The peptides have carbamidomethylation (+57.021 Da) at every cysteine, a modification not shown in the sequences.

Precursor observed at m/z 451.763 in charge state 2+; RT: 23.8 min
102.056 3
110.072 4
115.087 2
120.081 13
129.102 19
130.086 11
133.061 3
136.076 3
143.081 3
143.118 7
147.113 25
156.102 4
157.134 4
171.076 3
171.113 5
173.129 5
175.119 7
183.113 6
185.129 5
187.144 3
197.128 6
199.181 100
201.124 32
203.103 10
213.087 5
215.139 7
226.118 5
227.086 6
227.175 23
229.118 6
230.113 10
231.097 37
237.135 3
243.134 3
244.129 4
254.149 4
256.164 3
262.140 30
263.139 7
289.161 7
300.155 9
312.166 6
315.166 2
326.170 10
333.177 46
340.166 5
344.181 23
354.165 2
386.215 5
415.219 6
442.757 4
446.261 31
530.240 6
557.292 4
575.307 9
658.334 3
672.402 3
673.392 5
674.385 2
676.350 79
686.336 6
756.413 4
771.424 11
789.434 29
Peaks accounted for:
102.06	immonium E
129.10	y1-H2O
130.09	y1-NH3
147.11	y1
157.13	internal IA-CO
185.13	internal IA
187.14	internal LT-CO
197.13	internal LT-H2O
199.18	a2
203.10	internal TE-CO
213.09	internal TE-H2O
215.14	internal LT
227.18	b2
231.10	internal TE
243.13	internal EI
244.13	y2-H2O
262.14	y2
300.16	internal IAD
315.17	y3-H2O
326.17	internal LTE-H2O
333.18	y3
344.18	internal LTE
386.22	y7-H2O²⁺
415.22	internal TEIA
442.76	p-H2O²⁺
446.26	y4
557.29	y5-H2O
575.31	y5
658.33	y6-H2O
676.35	y6
756.41	b7
771.42	y7-H2O
789.43	y7
Peptide candidates:
#1 ILTEIADK	99%
PTMs: none; Theoretical neutral mass: 901.5120 Da; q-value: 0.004; Precursor neutral mass: 901.511 Da; Specificity: one end was not made by the enzyme; Order taken from the database: none

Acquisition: Enzyme used for proteolysis: trypsin. MS instrument: Q Exactive HF | fragmentation: HCD.